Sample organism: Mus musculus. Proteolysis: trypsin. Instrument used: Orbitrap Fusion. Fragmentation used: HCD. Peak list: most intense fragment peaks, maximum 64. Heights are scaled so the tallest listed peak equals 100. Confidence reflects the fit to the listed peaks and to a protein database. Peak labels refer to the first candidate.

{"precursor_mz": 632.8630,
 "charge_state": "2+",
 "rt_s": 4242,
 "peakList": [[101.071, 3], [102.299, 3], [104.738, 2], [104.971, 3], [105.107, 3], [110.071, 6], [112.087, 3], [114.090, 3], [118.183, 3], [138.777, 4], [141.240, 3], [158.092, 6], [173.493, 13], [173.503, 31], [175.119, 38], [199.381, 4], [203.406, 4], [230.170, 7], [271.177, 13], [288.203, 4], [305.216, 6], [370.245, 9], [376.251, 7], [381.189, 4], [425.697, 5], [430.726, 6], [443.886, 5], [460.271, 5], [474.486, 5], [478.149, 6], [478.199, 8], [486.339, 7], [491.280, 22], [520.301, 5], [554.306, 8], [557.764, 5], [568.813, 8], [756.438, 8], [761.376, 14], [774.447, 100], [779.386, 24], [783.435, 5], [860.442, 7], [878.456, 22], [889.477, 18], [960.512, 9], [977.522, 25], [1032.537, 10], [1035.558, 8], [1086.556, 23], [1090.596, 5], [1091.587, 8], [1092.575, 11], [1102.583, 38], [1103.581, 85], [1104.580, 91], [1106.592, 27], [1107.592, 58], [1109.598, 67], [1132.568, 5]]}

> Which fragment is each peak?
175.119 -> y1 +R, 288.203 -> y2 +L, 486.339 -> y4 +VV, 774.447 -> y8, 889.477 -> y9 +D, 376.251 -> b1 +[+304.2071]-A, 491.280 -> b2 +D, 779.386 -> b6, 878.456 -> b7 +V, 977.522 -> b8 +V, 1090.596 -> b9 +L, 158.092 -> y1-NH3, 271.177 -> y2-NH3, 370.245 -> y3-NH3, 756.438 -> y8-H2O, 761.376 -> b6-H2O, 860.442 -> b7-H2O, 520.301 -> a3, 112.087 -> immonium R-NH3, 305.216 -> whole tag

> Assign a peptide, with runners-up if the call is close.
[+304.2071]-ADGSGSVVLR, 99%

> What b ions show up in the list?
b1, b2, b6, b7, b8 and b9.

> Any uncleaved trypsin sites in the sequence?
There are none.